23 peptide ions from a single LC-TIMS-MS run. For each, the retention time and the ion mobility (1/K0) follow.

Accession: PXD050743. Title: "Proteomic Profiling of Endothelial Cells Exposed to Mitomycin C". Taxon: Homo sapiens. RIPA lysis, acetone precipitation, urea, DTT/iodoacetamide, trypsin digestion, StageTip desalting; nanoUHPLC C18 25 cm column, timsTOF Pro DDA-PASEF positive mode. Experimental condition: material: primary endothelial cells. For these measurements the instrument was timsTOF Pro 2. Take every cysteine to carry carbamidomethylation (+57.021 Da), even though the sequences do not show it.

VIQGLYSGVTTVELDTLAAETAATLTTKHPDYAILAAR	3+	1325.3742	61.7	1.383
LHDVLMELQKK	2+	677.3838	23.4	1.025
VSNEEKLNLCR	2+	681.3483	12.7	1.008
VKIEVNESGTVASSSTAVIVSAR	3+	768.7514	32.7	1.089
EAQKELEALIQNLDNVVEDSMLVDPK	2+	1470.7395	63.7	1.466
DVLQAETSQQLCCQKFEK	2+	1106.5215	25.6	1.246
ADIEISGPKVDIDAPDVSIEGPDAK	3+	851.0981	45.1	0.962
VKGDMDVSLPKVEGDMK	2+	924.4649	27.7	1.138
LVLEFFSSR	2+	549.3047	50.7	0.890
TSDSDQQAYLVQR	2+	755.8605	15.0	1.013
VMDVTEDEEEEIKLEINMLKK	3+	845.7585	49.7	1.076
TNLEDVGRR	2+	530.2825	9.9	0.879
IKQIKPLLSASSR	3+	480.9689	16.8	0.785
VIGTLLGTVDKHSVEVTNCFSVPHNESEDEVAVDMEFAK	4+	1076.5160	51.5	1.142
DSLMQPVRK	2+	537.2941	12.5	0.863
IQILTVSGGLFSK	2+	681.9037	52.2	1.006
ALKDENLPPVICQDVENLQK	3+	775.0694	42.8	0.928
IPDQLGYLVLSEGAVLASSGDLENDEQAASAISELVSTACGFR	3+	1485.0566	64.1	1.380
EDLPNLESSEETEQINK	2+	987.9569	27.3	1.150
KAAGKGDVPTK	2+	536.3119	5.1	0.833
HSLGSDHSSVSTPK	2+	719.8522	7.2	1.044
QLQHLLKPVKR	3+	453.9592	10.7	0.736
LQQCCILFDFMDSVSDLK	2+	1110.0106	62.4	1.268